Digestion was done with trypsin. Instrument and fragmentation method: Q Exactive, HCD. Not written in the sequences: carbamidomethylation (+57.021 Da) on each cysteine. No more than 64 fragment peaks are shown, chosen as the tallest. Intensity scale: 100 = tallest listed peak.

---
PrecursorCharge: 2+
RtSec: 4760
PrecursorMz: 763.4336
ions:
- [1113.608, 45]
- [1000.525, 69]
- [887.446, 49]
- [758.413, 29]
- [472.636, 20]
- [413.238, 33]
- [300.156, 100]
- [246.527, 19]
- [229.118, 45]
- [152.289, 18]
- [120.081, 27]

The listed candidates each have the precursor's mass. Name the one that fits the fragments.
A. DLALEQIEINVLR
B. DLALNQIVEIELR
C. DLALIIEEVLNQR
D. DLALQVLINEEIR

C; DLALIIEEVLNQR. Matched b and y ions by option: 4 for A, 4 for B, 7 for C and 4 for D.

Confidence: 99%
Interpreted peaks:
229.118 b2+
300.156 b3+
413.238 b4+
758.413 y6+
887.446 y7+
1000.525 y8+
1113.608 y9+